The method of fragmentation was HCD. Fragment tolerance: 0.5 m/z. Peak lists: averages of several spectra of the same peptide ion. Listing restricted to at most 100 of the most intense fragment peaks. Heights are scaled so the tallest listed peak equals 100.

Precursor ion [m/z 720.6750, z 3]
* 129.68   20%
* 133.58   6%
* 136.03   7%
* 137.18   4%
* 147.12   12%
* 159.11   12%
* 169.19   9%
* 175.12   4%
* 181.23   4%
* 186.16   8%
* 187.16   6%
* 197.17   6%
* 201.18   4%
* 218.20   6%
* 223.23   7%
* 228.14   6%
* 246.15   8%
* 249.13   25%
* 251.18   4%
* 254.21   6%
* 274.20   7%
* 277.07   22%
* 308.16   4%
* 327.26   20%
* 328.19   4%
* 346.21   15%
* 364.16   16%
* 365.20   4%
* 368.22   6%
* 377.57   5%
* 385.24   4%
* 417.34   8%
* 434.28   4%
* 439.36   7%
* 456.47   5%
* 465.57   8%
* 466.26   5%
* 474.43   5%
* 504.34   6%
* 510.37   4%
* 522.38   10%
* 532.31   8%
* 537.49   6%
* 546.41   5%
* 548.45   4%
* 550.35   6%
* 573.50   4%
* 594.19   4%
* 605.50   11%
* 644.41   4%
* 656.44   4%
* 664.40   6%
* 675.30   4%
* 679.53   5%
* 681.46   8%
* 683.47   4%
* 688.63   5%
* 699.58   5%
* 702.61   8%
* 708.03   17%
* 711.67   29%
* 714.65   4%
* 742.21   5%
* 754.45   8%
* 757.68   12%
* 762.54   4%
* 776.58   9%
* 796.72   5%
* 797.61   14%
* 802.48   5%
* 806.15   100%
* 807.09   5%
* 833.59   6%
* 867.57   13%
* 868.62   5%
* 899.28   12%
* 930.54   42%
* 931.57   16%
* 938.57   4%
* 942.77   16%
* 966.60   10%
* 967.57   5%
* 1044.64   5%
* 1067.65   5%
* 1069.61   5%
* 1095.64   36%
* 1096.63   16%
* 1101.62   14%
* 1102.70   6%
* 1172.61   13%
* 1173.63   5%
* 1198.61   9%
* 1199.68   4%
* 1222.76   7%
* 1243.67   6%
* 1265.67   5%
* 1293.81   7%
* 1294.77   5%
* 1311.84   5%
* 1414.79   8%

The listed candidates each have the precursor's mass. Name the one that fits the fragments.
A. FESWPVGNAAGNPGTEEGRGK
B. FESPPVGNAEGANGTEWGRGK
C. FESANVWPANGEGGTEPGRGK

Selected: A, FESWPVGNAAGNPGTEEGRGK. Matched ions (b and y): 23 for A, 8 for B and 11 for C.

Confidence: 99%
Fragment matches: y1 (147.12) | y5 (546.41) | y6 (675.30) | y7 (776.58) | y9 (930.54) | y10 (1044.64) | y11 (1101.62) | y12 (1172.61) | y13 (1243.67) | y14++ (679.53) | y15 (1414.79) | y15++ (708.03) | y16++ (757.68) | y17++ (806.15) | y19++ (942.77) | b2 (277.07) | b3 (364.16) | b13++ (664.40) | y2-H2O (186.16) | b3-H2O (346.21) | a2 (249.13) | Imm-W (159.11) | b3 iso1 (365.20) | y9 iso1 (931.57) | y11 iso1 (1102.70) | y12 iso1 (1173.63)